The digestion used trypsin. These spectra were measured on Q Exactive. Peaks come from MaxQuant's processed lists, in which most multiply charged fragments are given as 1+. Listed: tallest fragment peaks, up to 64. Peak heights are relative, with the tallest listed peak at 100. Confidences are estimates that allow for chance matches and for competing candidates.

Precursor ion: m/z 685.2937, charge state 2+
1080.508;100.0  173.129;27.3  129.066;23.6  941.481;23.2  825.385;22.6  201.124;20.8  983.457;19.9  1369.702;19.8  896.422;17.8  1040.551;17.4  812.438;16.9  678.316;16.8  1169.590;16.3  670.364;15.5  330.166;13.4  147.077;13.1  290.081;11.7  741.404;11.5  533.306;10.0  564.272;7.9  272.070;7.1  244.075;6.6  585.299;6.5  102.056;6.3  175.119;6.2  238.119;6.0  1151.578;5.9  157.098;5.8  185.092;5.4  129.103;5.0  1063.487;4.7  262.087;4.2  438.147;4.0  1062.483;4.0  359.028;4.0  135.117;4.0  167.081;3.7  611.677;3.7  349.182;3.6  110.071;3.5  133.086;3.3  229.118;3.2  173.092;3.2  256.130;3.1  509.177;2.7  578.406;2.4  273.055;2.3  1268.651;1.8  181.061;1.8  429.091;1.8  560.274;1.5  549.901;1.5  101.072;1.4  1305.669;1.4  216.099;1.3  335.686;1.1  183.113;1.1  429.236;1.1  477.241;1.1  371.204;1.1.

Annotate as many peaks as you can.
immonium Q (101.072); a1 (102.056); internal PS-CO (157.098); internal PS-H2O (167.081); y1 (175.119); internal PS (185.092); internal SQ (216.099); internal PSA-H2O (238.119); internal PSA (256.130); a2 (262.087); b2-H2O (272.070); b2 (290.081); y3 (349.182); y4 (477.241); y5 (564.272); y6 (678.316); y7 (825.385); y8 (896.422); y9 (983.457); y10-NH3 (1063.487); y10 (1080.508)

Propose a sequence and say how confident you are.
EC[+57.0215]PSAFNSQSSR
How sure: confident, 99%
Other contenders: none close

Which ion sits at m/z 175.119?
Ion y1 is the peak at m/z 175.119: the last residue (R), charge 1+.

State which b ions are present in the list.
b2.

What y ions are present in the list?
y1, y3, y4, y5, y6, y7, y8, y9 and y10.